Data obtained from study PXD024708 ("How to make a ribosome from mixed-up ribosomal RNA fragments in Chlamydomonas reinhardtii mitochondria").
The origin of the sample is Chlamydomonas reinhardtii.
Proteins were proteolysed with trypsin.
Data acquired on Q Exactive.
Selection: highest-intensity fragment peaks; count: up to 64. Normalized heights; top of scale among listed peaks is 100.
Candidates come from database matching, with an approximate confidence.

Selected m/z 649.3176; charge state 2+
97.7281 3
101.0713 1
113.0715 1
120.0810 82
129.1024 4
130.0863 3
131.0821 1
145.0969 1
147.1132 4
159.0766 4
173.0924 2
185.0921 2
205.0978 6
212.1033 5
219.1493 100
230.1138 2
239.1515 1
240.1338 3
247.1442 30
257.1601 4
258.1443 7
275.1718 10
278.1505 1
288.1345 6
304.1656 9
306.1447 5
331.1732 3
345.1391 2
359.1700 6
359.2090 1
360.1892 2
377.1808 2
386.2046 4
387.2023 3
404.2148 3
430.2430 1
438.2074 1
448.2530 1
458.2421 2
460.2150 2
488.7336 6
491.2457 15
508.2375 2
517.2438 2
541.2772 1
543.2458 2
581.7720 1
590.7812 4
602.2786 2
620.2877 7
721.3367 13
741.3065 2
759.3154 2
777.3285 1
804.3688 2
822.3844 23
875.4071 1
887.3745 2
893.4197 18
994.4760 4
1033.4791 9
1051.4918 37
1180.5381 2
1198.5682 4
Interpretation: VFGTATTESEQK (99%)
PTMs: none
Calculated mass: 1296.6198 Da
Mass error: +0.7 ppm
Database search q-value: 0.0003
Protein: Large ribosomal subunit protein uL4 C-terminal domain-containing protein (CHLRE_09g397697v5, A8J0I0)
Protein positions: 263-274
Protein's organism: Chlamydomonas reinhardtii
Observed mass: 1296.621 Da
Residues the ladder does not order: none
Explained peaks: 147.11 (y1 +K), 275.17 (y2 +Q), 404.21 (y3 +E), 491.25 (y4 +S), 620.29 (y5 +E), 721.34 (y6 +T), 822.38 (y7 +T), 893.42 (y8 +A), 994.48 (y9 +T), 1051.49 (y10 +G), 1198.57 (y11 +F), 247.14 (b2 +VF), 304.17 (b3 +G), 129.10 (y1-H2O), 130.09 (y1-NH3), 257.16 (y2-H2O), 258.14 (y2-NH3), 386.20 (y3-H2O), 602.28 (y5-H2O), 804.37 (y7-H2O), 875.41 (y8-H2O), 438.21 (y8-H2O²⁺), 488.73 (y9-H2O²⁺), 1033.48 (y10-H2O), 517.24 (y10-H2O²⁺), 1180.54 (y11-H2O), 590.78 (y11-H2O²⁺), 387.20 (b4-H2O), 458.24 (b5-H2O), 219.15 (a2), 131.08 (int. GT-CO), 145.10 (int. TA-CO), 159.08 (int. GT), 173.09 (int. TA), 205.10 (int. FG), 212.10 (int. GTA-H2O), 230.11 (int. GTA), 288.13 (int. FGT-H2O), 306.14 (int. FGT), 345.14 (int. SEQ), 377.18 (int. FGTA), 101.07 (imm Q), 120.08 (imm F)